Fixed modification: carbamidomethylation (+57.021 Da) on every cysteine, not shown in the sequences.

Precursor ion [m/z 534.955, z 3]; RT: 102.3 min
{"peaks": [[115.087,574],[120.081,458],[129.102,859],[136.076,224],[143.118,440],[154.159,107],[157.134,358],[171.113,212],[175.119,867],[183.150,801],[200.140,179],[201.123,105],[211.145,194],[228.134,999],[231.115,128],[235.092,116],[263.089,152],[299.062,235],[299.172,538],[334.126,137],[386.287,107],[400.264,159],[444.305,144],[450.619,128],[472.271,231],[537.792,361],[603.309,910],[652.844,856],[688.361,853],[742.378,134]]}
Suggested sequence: GGLAVMMALAEDLRR [confident]
Modified residues: none; Formula: C67H119N21O20S2; Theoretical neutral mass: 1601.8382 Da; Matched intensity: 55%; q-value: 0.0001; From protein: Succinyl-diaminopimelate desuccinylase (MXAN_6777, Q1CXH9); Position in protein: 103-117; Stretches of unproven order: G1-L3, A8-D12, L13-R14
Annotated peaks: int. GL-CO (143.118), int. GL (171.113), y1 (175.119), a3 (200.140), b3 (228.134), int. VM (231.115), int. MM-CO (235.092), int. MM (263.089), b4 (299.172), int. MMA (334.126), y3 (444.305), y8++ (472.271), y9++ (537.792), y10++ (603.309), y11++ (652.844), y6-NH3 (742.378)

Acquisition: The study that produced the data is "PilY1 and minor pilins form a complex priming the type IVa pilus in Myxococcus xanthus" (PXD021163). The sample is from Myxococcus xanthus DK 1622. Sample details: strain: DK1622 derivative. Protein digestion was performed with trypsin. Instrument: Q Exactive.